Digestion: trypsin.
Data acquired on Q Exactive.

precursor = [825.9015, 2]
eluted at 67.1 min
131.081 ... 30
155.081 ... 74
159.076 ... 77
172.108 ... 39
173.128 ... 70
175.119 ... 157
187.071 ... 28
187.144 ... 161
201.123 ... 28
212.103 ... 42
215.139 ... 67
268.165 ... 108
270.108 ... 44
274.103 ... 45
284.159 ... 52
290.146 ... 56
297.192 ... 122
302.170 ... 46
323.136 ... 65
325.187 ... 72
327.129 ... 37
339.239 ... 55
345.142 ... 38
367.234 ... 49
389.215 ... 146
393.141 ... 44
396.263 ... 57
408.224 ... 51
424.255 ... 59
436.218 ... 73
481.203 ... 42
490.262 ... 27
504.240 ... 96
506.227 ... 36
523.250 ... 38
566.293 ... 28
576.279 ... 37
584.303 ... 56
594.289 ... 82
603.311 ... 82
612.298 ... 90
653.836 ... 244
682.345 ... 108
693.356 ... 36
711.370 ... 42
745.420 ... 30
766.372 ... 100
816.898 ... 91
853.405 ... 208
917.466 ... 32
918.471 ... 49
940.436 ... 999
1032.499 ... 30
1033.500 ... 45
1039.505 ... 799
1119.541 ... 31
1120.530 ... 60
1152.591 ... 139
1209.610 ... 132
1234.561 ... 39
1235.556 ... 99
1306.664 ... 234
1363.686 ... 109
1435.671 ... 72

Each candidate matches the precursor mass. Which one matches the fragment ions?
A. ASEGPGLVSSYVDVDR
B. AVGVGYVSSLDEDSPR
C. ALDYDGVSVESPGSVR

Candidate A, ASEGPGLVSSYVDVDR. The counts of b and y ions that match are 19 for A, 1 for B and 2 for C.

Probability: 0.99
Fragment annotation:
ion	m/z
a2	131.081
GP internal	155.081
b2	159.076
y1	175.119
EG internal	187.071
GPG internal	212.103
PGL internal	268.165
b3-H2O	270.108
SEG internal	274.103
y2	290.146
GPGL internal	325.187
b4-H2O	327.129
b4	345.142
PGLV internal	367.234
y3	389.215
b6-H2O	481.203
y4	504.240
a7	584.303
b7-H2O	594.289
y5	603.311
b7	612.298
y12^2	653.836
y13^2	682.345
b8-H2O	693.356
b8	711.370
y6	766.372
precursor-H2O^2	816.898
y7	853.405
y8	940.436
y9	1039.505
y10	1152.591
y11	1209.610
y12	1306.664
y13	1363.686